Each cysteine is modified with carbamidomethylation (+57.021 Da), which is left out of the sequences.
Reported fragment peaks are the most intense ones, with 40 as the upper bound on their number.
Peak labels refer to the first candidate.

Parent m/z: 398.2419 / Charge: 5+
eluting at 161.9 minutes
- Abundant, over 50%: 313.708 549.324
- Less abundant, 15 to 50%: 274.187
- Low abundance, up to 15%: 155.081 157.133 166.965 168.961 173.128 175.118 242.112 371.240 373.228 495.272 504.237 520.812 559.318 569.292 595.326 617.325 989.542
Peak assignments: y1 at 175.118; y2 at 274.187; y4 at 504.237; y5 at 617.325; y8 at 989.542; y8++ at 495.272; y9++ at 559.318; b3 at 373.228
Proposed sequence: MKLVTAIIKPFKLDDVR
Assignment confidence: probable, 90%
Next best: none
Modified residues: none | Mass error: +1.6 ppm | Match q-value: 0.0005 | Protein: Activator of NRII(GlnL/NtrB) phosphatase (glnK, Q88CE7) | Protein positions: 1-17 | Species: Pseudomonas putida | Neutral mass: 1986.173 Da | Order taken from the database: M1-L3, V4-I8, P10-K12

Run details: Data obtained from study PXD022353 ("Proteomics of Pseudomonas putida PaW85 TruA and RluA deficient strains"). Species sampled: Pseudomonas putida KT2440. Sample conditions: strain: PaW85 (KT2440 isogenic); material: whole cells; genotype: truA deletion; medium: M9 glucose + casamino acids; time: mid-log phase. The digesting enzyme was trypsin. The instrument was LTQ Orbitrap XL.